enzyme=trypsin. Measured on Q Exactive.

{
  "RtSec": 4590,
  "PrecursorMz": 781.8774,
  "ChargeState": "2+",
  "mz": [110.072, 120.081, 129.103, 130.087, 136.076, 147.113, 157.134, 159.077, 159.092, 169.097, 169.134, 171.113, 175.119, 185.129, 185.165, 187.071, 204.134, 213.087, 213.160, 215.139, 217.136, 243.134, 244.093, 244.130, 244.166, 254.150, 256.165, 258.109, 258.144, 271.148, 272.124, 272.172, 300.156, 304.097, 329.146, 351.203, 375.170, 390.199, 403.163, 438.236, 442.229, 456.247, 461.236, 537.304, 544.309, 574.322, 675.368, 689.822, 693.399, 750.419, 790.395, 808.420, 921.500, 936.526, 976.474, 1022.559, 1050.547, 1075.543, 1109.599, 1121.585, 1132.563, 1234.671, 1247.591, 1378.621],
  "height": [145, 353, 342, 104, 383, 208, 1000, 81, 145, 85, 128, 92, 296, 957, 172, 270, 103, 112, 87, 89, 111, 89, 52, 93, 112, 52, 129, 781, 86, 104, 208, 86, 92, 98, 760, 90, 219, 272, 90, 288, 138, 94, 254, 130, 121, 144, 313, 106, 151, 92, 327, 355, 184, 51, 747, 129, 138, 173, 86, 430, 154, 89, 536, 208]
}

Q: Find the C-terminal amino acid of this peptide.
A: Lysine (K).

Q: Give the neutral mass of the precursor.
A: First m/z − 1.00728, then × 2: 1561.740 Da.

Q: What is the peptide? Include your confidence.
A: ALMDGVWDTLANEK, probability 99%

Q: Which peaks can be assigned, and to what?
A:
mz,ion
147.113,y1
390.199,y3
461.236,y4
574.322,y5
675.368,y6
790.395,y7
976.474,y8
1075.543,y9
1132.563,y10
1247.591,y11
1378.621,y12
689.822,y12(2+)
185.129,b2
129.103,y1-H2O
130.087,y1-NH3
258.144,y2-H2O
157.134,a2
215.139,internal-TL
244.093,internal-NE
272.124,internal-DGV
304.097,internal-MDG
403.163,internal-WDT
159.092,W immonium

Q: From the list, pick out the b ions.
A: b2.